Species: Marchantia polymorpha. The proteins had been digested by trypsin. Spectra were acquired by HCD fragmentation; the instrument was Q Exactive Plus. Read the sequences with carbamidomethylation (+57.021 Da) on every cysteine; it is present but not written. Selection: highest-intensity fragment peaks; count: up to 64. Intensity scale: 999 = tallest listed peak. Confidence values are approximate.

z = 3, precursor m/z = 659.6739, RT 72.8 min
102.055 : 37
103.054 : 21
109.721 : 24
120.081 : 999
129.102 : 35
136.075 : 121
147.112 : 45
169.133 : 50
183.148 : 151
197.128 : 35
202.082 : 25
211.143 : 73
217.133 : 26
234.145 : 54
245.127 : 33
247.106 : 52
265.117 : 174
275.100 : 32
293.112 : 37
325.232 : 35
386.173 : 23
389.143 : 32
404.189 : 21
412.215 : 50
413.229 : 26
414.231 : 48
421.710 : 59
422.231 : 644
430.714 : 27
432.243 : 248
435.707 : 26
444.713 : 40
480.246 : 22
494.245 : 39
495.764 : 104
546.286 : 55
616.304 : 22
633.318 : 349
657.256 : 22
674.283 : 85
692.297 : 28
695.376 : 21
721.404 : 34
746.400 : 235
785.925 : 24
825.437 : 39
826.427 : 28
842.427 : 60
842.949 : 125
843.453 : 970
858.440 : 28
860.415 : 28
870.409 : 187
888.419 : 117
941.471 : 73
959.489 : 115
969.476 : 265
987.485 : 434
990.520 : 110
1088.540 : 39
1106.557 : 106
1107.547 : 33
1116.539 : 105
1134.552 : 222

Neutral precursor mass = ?
Multiplying (m/z − 1.00728) by 3 gives a neutral mass of 1976.000 Da.

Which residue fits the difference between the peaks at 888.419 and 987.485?
The peaks are 99.066 apart, matching valine (V) with residue mass 99.068.

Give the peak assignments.
120.081: Imm-F; 843.453: y_8; 422.231: y_8++; 987.485: b_8; 633.318: y_6; 969.476: b_8-H2O; 432.243: y_4; 746.400: y_7; 1134.552: b_9; 870.409: b_7-H2O; 265.117: a_2; 183.148: PL-CO internal; 842.949: y_15++; 136.075: Imm-Y; 888.419: b_7; 959.489: a_8; 990.520: y_9; 1106.557: a_9; 1116.539: b_9-H2O; 495.764: y_9++; 674.283: b_5-H2O; 211.143: PL internal; 546.286: y_5; 234.145: y_2; 169.133: PV-CO internal; 412.215: PLSN internal; 414.231: y_4-H2O; 147.112: y_1; 444.713: b_7++; 494.245: b_8++; 825.437: y_8-H2O; 102.055: a_1; 293.112: b_2; 129.102: y_1-H2O; 197.128: PV internal; 721.404: y_13++; 245.127: FP internal; 389.143: b_3-H2O; 275.100: b_2-H2O; 826.427: y_8-NH3; 692.297: b_5; 413.229: y_8-H2O++; 435.707: b_7-H2O++; 217.133: FP-CO internal; 202.082: SN internal; 785.925: y_14++; 386.173: b_6-H2O++; 616.304: b_10++

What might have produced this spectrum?
EYNERPVVFPLSNPTSK
Estimated confidence: high